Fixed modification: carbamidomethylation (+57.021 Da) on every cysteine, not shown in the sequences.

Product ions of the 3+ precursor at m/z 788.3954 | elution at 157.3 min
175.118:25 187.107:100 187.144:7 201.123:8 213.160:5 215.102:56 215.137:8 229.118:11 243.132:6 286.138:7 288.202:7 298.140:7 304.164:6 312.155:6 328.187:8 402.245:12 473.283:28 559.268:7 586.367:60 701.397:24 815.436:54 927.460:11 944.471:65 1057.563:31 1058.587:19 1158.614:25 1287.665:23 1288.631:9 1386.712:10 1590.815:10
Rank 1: DVLDGSSVGFVETLENDLANLR
Confidence: 0.99
Molecular formula: C101H163N27O38
Theoretical neutral mass: 2362.1652 Da
Precursor error: -0.4 ppm
Matched intensity: 93%
Bond coverage: 15 of 21
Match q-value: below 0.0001
Observed mass: 2362.164 Da
Order not fixed by the main ion series: D1-V2, D4-V8, G9-F10
Identified fragments: 175.118 y1 | 288.202 y2 | 402.245 y3 | 473.283 y4 | 586.367 y5 | 701.397 y6 | 815.436 y7 | 944.471 y8 | 1057.563 y9 | 1158.614 y10 | 1287.665 y11 | 1386.712 y12 | 1590.815 y14 | 215.102 b2 | 328.187 b3 | 927.460 y8-NH3 | 187.107 a2 | 187.144 int TL-CO | 201.123 int LD-CO | 213.160 int VL | 215.137 int TL | 229.118 int LD | 243.132 int LE | 286.138 int LDG | 304.164 int VGF

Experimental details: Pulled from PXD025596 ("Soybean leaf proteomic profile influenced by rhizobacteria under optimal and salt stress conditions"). Sample species: Glycine max. Recorded for this sample: material: leaf; setting: growth chamber, vermiculite; time: 28 days after planting. The proteins underwent trypsin digestion. Data were collected on Q Exactive HF.